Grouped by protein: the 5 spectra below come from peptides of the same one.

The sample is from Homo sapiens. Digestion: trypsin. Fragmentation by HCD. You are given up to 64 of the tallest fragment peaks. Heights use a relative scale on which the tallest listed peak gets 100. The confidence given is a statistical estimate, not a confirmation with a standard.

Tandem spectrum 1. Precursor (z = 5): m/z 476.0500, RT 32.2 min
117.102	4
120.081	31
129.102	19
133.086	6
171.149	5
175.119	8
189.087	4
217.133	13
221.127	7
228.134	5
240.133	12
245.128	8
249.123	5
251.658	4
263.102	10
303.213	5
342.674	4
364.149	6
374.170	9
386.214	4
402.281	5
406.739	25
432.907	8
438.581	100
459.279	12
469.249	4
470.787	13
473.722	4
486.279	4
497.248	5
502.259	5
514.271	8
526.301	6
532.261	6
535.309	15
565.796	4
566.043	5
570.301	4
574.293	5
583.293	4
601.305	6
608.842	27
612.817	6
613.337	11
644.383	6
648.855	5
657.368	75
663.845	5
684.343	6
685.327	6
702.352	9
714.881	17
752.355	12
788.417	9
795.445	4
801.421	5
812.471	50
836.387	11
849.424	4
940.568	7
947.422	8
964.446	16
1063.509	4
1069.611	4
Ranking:
- VQRTQSTFDPFEKPANQVKR - probable, 90%
Matched peaks: imm F 120.081 | y1 175.119 | internal ST 189.087 | internal PF-28 217.133 | internal TF-28 221.127 | b2 228.134 | internal PF 245.128 | internal TF 249.123 | internal FD 263.102 | y2 303.213 | internal TFD 364.149 | internal PFE 374.170 | internal QRT 386.214 | y3 402.281 | y7^2 406.739 | y11^3 438.581 | y8^2 470.787 | internal QRTQ 514.271 | y9-18^2 526.301 | b9^2 532.261 | y9^2 535.309 | y10^2 608.842 | b5 613.337 | y5 644.383 | y11-17^2 648.855 | y11^2 657.368 | y12^2 714.881 | y13^2 788.417 | y7-17 795.445 | b7 801.421 | y7 812.471 | y8 940.568 | b9 1063.509 | y9 1069.611

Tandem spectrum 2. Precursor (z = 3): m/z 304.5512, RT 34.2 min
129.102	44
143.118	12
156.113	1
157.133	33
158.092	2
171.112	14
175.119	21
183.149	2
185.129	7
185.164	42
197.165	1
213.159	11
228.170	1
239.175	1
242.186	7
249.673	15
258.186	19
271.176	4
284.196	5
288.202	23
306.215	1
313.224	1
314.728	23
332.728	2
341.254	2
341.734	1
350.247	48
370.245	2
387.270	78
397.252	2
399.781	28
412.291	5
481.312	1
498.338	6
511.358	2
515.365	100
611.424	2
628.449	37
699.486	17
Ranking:
- LVALKVIR - secure, 99%
Matched peaks: internal VA-28 143.118 | internal AL-28 157.133 | y1-17 158.092 | internal VA 171.112 | y1 175.119 | internal AL 185.129 | a2 185.164 | b2 213.159 | internal KV 228.170 | internal LK 242.186 | y4-17^2 249.673 | y4^2 258.186 | y2-17 271.176 | b3 284.196 | y2 288.202 | y5-17^2 306.215 | internal ALK 313.224 | y5^2 314.728 | internal LKV 341.254 | y6-17^2 341.734 | y6^2 350.247 | y3-17 370.245 | y3 387.270 | y7^2 399.781 | internal VALK 412.291 | y4-17 498.338 | y4 515.365 | y5-17 611.424 | y5 628.449 | y6 699.486

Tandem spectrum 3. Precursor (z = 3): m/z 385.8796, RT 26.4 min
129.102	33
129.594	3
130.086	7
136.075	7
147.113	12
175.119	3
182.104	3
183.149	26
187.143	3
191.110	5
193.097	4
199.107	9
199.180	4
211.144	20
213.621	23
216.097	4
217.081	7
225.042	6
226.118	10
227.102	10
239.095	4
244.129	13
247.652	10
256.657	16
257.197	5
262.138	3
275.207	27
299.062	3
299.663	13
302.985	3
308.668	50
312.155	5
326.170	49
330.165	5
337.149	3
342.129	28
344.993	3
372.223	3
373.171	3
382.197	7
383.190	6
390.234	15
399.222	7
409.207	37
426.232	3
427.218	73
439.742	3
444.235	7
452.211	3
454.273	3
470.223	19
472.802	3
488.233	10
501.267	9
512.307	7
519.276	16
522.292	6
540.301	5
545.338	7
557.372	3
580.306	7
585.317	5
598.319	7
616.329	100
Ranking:
- PLDTIPEDKK - secure, 99%
Matched peaks: y1-18 129.102 | y2-17^2 129.594 | y1-17 130.086 | y1 147.113 | a2 183.149 | internal PE-28 199.107 | b2 211.144 | internal DT 217.081 | internal PE 227.102 | internal DK 244.129 | y2-18 257.197 | y2 275.207 | y5-18^2 299.663 | y5^2 308.668 | internal LDT-18 312.155 | b3 326.170 | internal LDT 330.165 | internal PED 342.129 | y3-18 372.223 | internal EDK 373.171 | y3 390.234 | a4 399.222 | b4-18 409.207 | b4 427.218 | internal PEDK 470.223 | y4-18 501.267 | a5 512.307 | y4 519.276 | b5-18 522.292 | b5 540.301 | y5-18 598.319 | y5 616.329

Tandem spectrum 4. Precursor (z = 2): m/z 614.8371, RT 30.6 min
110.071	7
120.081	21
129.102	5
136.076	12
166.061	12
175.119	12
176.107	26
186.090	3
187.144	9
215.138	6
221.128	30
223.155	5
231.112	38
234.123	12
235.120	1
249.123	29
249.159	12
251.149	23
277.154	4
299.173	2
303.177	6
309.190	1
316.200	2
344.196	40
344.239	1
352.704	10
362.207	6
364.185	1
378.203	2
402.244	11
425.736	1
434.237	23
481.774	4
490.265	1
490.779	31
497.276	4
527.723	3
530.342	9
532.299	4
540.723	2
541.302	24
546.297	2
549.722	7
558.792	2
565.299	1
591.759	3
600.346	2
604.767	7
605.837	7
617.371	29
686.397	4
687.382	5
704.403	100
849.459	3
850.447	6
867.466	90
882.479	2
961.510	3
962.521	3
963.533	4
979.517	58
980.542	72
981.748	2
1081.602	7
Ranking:
- FTLYSSKNLR - secure, 99%
Matched peaks: imm F 120.081 | imm Y 136.076 | y1 175.119 | internal TL-28 187.144 | internal TL 215.138 | a2 221.128 | b2-18 231.112 | b2 249.123 | internal LY-28 249.159 | internal LY 277.154 | y5^2 309.190 | b3-18 344.196 | y6^2 352.704 | b3 362.207 | internal LYS 364.185 | internal TLY 378.203 | y3 402.244 | y7^2 434.237 | y8-18^2 481.774 | y8^2 490.779 | y4 530.342 | y9-18^2 532.299 | y9^2 541.302 | y5-17 600.346 | precursor-18^2 605.837 | y5 617.371 | y6-18 686.397 | y6-17 687.382 | y6 704.403 | y7-18 849.459 | y7-17 850.447 | y7 867.466 | y8-17 963.533 | y8 980.542 | y9 1081.602

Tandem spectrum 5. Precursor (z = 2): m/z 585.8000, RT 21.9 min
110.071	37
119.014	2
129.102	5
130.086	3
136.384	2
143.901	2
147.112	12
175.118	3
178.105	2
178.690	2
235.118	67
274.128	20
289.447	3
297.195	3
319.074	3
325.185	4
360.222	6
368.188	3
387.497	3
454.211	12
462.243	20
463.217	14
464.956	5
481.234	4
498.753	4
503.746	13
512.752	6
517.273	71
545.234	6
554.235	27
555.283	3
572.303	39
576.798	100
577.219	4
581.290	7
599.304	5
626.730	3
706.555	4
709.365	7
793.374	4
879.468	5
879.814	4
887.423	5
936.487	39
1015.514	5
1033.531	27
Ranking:
- HPGGLHPDNVK - probable, 90%
Matched peaks: imm H 110.071 | y1-18 129.102 | y1-17 130.086 | y1 147.112 | b2 235.118 | b3-18 274.128 | internal PGGL 325.185 | y3 360.222 | b9-18^2 454.211 | b5 462.243 | b9^2 463.217 | b10-18^2 503.746 | b10^2 512.752 | y10^2 517.273 | y5-17 555.283 | y5 572.303 | precursor-18^2 576.798 | b6-18 581.290 | b6 599.304 | y6 709.365 | b8-18 793.374 | y8 879.468 | y9 936.487 | y10 1033.531

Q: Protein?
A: Cyclin-dependent kinase 14 (CDK14, O94921).

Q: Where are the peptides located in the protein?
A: PLDTIPEDKK (61-70), VQRTQSTFDPFEKPANQVKR (73-92), LVALKVIR (160-167), HPGGLHPDNVK (224-234), FTLYSSKNLR (371-380).

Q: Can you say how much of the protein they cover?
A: 13%, that is 59 of 469 residues.